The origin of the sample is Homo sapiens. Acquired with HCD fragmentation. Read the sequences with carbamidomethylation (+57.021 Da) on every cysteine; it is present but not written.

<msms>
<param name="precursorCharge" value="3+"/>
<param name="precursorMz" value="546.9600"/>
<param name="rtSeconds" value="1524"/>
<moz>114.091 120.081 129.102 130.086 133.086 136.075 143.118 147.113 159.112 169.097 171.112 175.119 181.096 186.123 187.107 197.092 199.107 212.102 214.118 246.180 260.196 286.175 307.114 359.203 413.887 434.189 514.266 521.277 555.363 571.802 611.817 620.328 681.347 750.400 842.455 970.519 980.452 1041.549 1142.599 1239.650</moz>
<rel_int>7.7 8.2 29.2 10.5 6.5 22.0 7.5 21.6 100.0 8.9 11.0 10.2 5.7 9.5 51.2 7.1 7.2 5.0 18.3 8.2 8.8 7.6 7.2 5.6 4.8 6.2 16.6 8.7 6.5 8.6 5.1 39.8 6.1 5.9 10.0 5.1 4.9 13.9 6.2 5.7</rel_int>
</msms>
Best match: SVVNPTAQCTHALLK, probability 99%
PTMs: only the fixed ones; Formula: C70H119N21O22S; Calculated monoisotopic mass: 1637.8559 Da; Error: +1.4 ppm; Bonds covered: 9 of 14; Source protein: Glypican-4 (GPC4, O75487); Location: 236-250; Protein's organism: Homo sapiens
Fragment matches:
147.11 → y1
260.20 → y2
842.46 → y7
970.52 → y8
1041.55 → y9
521.28 → y9 2+
1142.60 → y10
571.80 → y10 2+
1239.65 → y11
620.33 → y11 2+
187.11 → b2
286.18 → b3
129.10 → y1-H2O
130.09 → y1-NH3
611.82 → y11-NH3 2+
169.10 → b2-H2O
159.11 → a2
171.11 → PT-CO internal
181.10 → PT-H2O internal
186.12 → VN-CO internal
199.11 → PT internal
212.10 → NP internal
214.12 → VN internal